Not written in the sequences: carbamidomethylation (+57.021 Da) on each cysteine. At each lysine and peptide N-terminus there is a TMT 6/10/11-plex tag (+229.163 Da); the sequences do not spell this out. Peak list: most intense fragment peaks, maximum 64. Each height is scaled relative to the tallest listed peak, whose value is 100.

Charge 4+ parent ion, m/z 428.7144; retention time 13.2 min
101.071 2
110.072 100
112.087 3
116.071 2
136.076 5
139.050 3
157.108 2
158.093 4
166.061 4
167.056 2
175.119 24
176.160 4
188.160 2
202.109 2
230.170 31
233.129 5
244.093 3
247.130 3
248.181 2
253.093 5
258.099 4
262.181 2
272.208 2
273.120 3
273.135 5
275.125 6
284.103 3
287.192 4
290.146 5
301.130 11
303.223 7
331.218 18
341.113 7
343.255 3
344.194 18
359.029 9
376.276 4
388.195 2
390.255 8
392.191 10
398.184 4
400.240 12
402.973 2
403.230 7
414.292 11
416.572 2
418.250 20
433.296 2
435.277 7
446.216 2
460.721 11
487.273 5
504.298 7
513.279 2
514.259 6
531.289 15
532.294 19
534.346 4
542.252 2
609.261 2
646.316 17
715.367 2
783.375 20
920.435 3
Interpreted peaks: 175.119 [y1], 290.146 [y2], 403.230 [y3], 531.289 [y4], 646.316 [y5], 783.375 [y6], 392.191 [y6++], 920.435 [y7], 460.721 [y7++], 542.252 [y8++], 331.218 [b1], 418.250 [b2], 532.294 [b3], 157.108 [y1-H2O], 158.093 [y1-NH3], 273.120 [y2-NH3], 513.279 [y4-H2O], 514.259 [y4-NH3], 400.240 [b2-H2O], 303.223 [a1], 390.255 [a2], 504.298 [a3], 244.093 [internal DQ], 247.130 [internal HH-CO], 253.093 [internal HD], 273.135 [internal YH-CO], 275.125 [internal HH], 301.130 [internal YH], 398.184 [internal PYH], 101.071 [immonium Q], 110.072 [immonium H], 112.087 [immonium R-NH3], 136.076 [immonium Y], 230.170 [tag ion]
Sequences that fit:
1. TSNPYHHDQLDR (0.99)
Modifications: only the fixed ones
Monoisotopic mass: 1710.8277 Da
Mass error: +0.5 ppm
Explained intensity: 76%
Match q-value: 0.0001
Measured neutral mass: 1710.828 Da
Residues whose order the peaks leave open: none

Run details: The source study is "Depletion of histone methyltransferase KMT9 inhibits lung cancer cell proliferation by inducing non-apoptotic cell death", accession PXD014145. organism=Homo sapiens. The study asks what the histone methyltransferase KMT9 does in lung cancer cells. A549 lung adenocarcinoma cells were transfected with control siRNA or siRNA against KMT9alpha (4 replicates each), and proteomes were compared by TMT multiplexing alongside RNA-Seq and functional assays. Conditions of this sample: strain: A549; material: cells; time: 3 days after transfection; medium: DMEM with 10% fetal calf serum; mixed conditions: siControl and siKMT9alpha knock-down, 4 replicates each. Digestion was done with trypsin. The measurements used Q Exactive as the mass spectrometer and HCD for fragmentation.